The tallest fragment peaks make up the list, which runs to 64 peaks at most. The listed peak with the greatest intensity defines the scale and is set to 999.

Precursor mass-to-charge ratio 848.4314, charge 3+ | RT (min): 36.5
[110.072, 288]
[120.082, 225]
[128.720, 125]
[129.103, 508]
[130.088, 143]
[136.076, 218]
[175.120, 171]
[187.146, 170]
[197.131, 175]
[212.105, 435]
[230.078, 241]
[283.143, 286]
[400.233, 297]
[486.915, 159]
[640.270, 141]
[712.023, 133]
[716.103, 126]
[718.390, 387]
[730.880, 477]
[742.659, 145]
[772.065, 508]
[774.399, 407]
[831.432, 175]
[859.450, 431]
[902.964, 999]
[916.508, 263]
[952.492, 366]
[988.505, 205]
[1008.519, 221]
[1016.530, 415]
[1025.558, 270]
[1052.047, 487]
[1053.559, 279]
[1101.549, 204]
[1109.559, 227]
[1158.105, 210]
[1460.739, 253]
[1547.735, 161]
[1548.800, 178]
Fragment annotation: {"y(1)": 175.120, "y(3)": 400.233, "y(8)": 916.508, "y(9)": 1053.559, "y(12)": 1460.739, "y(12)^2+": 730.880, "y(13)^2+": 774.399, "y(15)^2+": 859.450, "y(16)^2+": 902.964, "y(17)^2+": 952.492, "y(19)^2+": 1016.530, "y(20)^2+": 1052.047, "y(22)^3+": 772.065, "b(2)": 230.078, "b(7)": 640.270, "internal PN": 212.105, "internal PNA": 283.143, "immonium H": 110.072, "immonium F": 120.082, "immonium Y": 136.076}
Best match: NDPNAGAVSGLSPYFHFGQLAPQR [0.90]
Calculated mass: 2542.2353 Da | Error: +14.6 ppm | Backbone bonds with an ion: 12 of 23 | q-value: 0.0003 | Neutral mass: 2542.272 Da | Order not shown by the fragments: N1-D2, P3-N4, G6-A7, G10-L11, P13-F15, F17-A21, P22-Q23

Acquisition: Sample details: material: cells; genotype: wild type; treatment: electron donor: methanol; dose: 20 mM; medium: sulfate basal medium with cobalt and vitamin B12; time: mid-exponential phase. Protease for the digest: trypsin. Precursors were fragmented using HCD; instrument: Orbitrap Exploris 480.